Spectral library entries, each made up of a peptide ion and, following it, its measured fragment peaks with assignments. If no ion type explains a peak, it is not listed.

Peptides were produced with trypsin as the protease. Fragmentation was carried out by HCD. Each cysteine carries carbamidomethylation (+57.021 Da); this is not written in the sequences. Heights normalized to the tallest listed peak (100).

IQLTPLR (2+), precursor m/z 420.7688
> 175.119  16 y1
> 214.154  5 a2
> 225.123  11 b2-NH3
> 242.149  28 b2
> 355.222  16 y6-H2O^2
> 368.228  18 y3-NH3
> 385.255  23 y3
> 486.303  25 y4
> 581.375  11 y5-H2O
> 599.387  100 y5
> 710.421  25 y6-NH3
> 727.445  24 y6
Conf.: confident

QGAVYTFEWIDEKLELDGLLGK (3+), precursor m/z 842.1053
> 147.112  38 y1
> 159.092  69 imm. W
> 168.077  30 b2-H2O
> 186.087  50 b2
> 186.123  28 y2-H2O
> 204.134  100 y2
> 221.129  24 int TF-CO
> 239.113  23 b3-H2O
> 240.098  56 b3-NH3
> 249.124  36 int TF
> 257.124  91 b3
> 265.118  24 int YT
> 317.218  80 y3
> 338.183  31 b4-H2O
> 339.166  78 b4-NH3
> 378.166  32 int TFE
> 463.197  22 int FEW
> 487.322  64 y5
> 564.246  26 int TFEW
> 602.355  25 y6
> 715.432  44 y7
> 814.944  37 y14^2
> 836.106  28 prec-H2O^3
> 844.479  63 y8
> 878.406  54 b8-H2O
> 879.469  40 y15^2
> 953.000  32 y16^2
> 953.508  44 y16^2 13C
> 957.564  81 y9
> 1003.529  52 y17^2
> 1065.482  23 b9-NH3
> 1214.698  33 y11
> 1292.612  23 b11-H2O
> 1329.722  81 y12
> 1442.812  42 y13
> 1628.881  26 y14
Conf.: confident

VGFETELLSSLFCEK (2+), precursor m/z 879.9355
> 147.112  7 y1
> 177.102  13 int GF-CO
> 205.097  16 int GF
> 213.087  11 int ET-H2O
> 231.097  13 int ET
> 249.123  7 int FE-CO
> 258.143  7 y2-H2O
> 276.154  10 y2
> 277.118  19 int FE
> 304.165  18 b3
> 334.139  16 int GFE
> 344.182  11 int TEL
> 405.212  8 a4
> 433.207  12 b4
> 436.185  47 y3
> 516.244  9 b5-H2O
> 583.253  48 y4
> 645.286  9 b6-H2O
> 663.297  7 b6
> 696.338  21 y5
> 758.374  7 b7-H2O
> 776.379  8 b7
> 783.369  37 y6
> 852.386  7 y7-H2O
> 870.401  100 y7
> 983.484  72 y8
> 1096.569  54 y9
> 1225.612  30 y10
> 1326.661  41 y11
> 1437.687  7 y12-H2O
> 1455.705  14 y12
> 1659.804  6 y14
Conf.: confident